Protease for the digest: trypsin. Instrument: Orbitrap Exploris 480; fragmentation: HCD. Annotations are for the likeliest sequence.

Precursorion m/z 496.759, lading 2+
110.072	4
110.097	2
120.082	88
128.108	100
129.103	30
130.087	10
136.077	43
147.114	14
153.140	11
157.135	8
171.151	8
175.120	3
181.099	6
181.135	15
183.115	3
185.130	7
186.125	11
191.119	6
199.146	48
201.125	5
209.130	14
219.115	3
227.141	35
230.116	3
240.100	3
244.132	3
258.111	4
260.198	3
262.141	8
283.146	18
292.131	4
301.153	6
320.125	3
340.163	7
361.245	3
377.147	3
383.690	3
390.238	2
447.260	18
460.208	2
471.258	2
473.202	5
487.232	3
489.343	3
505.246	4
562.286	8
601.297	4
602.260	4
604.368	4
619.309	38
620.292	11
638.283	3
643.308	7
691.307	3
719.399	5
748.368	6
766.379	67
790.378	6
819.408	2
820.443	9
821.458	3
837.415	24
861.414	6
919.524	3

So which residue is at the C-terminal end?
K, lysine.

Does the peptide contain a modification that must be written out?
Yep: acetylation on the N-terminus.

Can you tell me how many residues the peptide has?
Length: 9 residues.

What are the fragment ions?
147.114 → y1
262.141 → y2
390.238 → y3
447.260 → y4
562.286 → y5
619.309 → y6
766.379 → y7
383.690 → y7²⁺
837.415 → y8
227.141 → b2
129.103 → y1-H2O
130.087 → y1-NH3
244.132 → y2-H2O
601.297 → y6-H2O
301.153 → y6-H2O²⁺
748.368 → y7-H2O
819.408 → y8-H2O
209.130 → b2-H2O
128.108 → a1
199.146 → a2
186.125 → int. GK
191.119 → int. AF-CO
219.115 → int. AF
320.125 → int. FGD
377.147 → int. FGDG
120.082 → immonium F

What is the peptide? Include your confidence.
[Acetyl]-LAFGDGKDK
Confidence: highly likely

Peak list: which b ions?
b2.

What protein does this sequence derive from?
30K protein 2 (101735447, E5EVW2), residues 131 to 139; the same sequence is also encoded elsewhere (other genes: 1).

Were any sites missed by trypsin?
Yes, 1; the enzyme did not cut after K7.